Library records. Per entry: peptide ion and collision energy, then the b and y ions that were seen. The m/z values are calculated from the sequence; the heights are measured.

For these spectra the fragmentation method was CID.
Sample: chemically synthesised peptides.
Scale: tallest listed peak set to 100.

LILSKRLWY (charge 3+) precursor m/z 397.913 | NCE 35
227.175 7 b2
427.292 2 b4
483.282 100 y7++
539.824 9 y8++

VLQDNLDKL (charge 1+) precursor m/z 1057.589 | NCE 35
341.218 46 b3
375.224 5 y3
456.245 17 b4
488.308 15 y4
570.288 29 b5
602.351 89 y5
683.372 57 b6
717.378 33 y6
798.399 100 b7
845.436 32 y7
926.494 38 b8
958.520 19 y8

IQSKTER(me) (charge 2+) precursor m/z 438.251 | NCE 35
189.135 7 y1
242.150 21 b2
318.177 5 y2
329.182 4 b3
381.709 16 y6++
419.225 14 y3
547.320 9 y4
558.325 1 b5
634.352 100 y5
687.367 4 b6
762.410 3 y6

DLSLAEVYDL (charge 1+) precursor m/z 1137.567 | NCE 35
429.234 3 b4
500.271 6 b5
509.261 2 y4
629.314 23 b6
638.303 4 y5
709.340 7 y6
728.383 100 b7
822.424 8 y7
891.446 85 b8
909.456 11 y8
1006.473 84 b9
1022.540 2 y9

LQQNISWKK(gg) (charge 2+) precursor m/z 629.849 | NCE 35
242.150 20 b2
261.156 18 y1
370.208 8 b3
389.251 28 y2
484.251 9 b4
509.277 12 y7++
573.307 50 y8++
575.330 27 y3
597.336 39 b5
662.362 100 y4
684.367 6 b6
775.446 19 y5
870.447 11 b7
889.489 30 y6
998.542 8 b8
1017.548 52 y7

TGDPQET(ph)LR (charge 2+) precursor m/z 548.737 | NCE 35
159.076 2 b2
175.119 4 y1
274.103 26 b3
288.203 11 y2
363.663 27 y5++
371.156 7 b4
412.189 100 y6++
469.217 28 y3
498.213 3 y8++
598.260 5 y4
628.257 10 b6
726.318 4 y5
823.371 42 y6
922.355 2 b8
938.398 4 y7